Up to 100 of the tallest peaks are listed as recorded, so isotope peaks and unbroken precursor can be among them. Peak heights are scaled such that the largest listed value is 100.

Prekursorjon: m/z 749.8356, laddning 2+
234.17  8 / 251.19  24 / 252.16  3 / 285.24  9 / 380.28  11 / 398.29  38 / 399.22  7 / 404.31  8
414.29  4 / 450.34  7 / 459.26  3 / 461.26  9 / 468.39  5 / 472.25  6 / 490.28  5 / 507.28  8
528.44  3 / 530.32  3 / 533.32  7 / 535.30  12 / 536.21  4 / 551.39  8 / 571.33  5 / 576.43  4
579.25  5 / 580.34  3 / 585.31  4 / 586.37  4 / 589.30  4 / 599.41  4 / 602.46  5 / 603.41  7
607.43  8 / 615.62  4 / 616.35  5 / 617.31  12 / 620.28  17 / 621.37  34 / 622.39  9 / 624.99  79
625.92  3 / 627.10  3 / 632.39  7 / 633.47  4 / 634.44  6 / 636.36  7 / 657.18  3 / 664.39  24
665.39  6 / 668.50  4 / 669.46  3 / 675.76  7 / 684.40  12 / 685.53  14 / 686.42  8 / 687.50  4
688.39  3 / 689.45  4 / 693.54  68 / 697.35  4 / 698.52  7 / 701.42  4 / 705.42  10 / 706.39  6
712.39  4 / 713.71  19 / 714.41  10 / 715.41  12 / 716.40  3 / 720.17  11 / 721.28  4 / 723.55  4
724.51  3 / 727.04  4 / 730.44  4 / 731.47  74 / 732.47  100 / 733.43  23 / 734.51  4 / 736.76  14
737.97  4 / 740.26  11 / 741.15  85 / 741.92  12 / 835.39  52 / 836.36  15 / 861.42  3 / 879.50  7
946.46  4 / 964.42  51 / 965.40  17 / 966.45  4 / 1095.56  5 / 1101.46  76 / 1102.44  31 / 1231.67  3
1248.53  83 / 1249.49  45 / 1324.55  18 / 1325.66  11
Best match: IHFHESQSENDR (confidence 99%)
Mods: none | Chemical formula: C62H91N21O23 | Theoretical neutral mass: 1497.6597 Da | Error: -2.0 ppm | Cleavages seen: 9 of 11 | Observed mass: 1497.657 Da | Order not fixed by the main ion series: S6-Q7, N10-D11
Annotation: b2-NH3 (234.17), b2 (251.19), b3-H2O (380.28), b3 (398.29), b3 13C (399.22), y3 (404.31), a4 (507.28), y4 (533.32), b4 (535.30), b4 13C (536.21), y9^2+ (551.39), y5 (620.28), y10^2+ (624.99), a5 (636.36), b5 (664.39), b5 13C (665.39), y11-H2O^2+ (684.40), y11^2+ (693.54), precursor-H2O^2+ (741.15), y7 (835.39), y7 13C (836.36), b7-H2O (861.42), b7 (879.50), y8-H2O (946.46), y8 (964.42), y8 13C (965.40), b8 (966.45), b9 (1095.56), y9 (1101.46), y9 13C (1102.44), y10 (1248.53), y10 13C (1249.49), b11 (1324.55), b11 13C (1325.66)

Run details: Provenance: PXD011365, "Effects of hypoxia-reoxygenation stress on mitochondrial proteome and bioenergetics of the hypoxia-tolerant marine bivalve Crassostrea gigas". Taxon: Magallana gigas. Conditions of this sample: material: gill mitochondria; extract: phosphoprotein-enriched mitochondrial proteins. For digestion, trypsin was used. Fragment m/z values are accurate only to about 0.5.